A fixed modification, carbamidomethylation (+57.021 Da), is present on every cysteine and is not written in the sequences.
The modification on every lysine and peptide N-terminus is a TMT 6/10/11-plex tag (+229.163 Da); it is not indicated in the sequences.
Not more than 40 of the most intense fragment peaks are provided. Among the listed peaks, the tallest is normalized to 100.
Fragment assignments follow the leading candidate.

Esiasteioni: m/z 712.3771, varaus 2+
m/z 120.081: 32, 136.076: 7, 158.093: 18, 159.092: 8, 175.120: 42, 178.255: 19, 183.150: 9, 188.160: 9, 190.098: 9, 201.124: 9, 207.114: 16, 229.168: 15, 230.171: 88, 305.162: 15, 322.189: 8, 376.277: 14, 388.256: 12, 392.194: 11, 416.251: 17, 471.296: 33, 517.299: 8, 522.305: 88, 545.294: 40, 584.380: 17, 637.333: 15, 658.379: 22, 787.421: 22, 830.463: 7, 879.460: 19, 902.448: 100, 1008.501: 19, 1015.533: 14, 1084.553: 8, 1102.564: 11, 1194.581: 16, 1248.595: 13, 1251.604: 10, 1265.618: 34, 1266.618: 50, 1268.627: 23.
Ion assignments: imm F 120.081; y1-NH3 158.093; imm W 159.092; y1 175.120; int(LS) 201.124; cleaved tag 230.171; y2-NH3 305.162; y2 322.189; a1 388.256; y3-NH3 392.194; b1 416.251; a2 517.299; y4 522.305; b2 545.294; y5 637.333; b3 658.379; b4 787.421; y7 879.460; b5 902.448; y8 1008.501; b6 1015.533; b7-H2O 1084.553; b7 1102.564
Best candidate: WELEDLSFR
Conf.: confident
Close rivals: none found
Modified residues: only the fixed ones | Calculated mass: 1422.7346 Da | Matched intensity: 68% | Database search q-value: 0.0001 | From protein: GTP diphosphokinase (Dhaf_3609, B8FQT9) | Precursor neutral mass: 1422.740 Da | Stretches of unproven order: none

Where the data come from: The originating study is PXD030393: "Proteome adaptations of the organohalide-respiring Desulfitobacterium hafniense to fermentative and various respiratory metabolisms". Material from Desulfitobacterium hafniense DCB-2 was analysed. The sample: strain: DCB-2; material: cells; extract: OFF-Gel peptide fraction; fraction: 01. enzyme=trypsin. The instrument was Orbitrap Fusion Lumos, and the fragmentation method was HCD.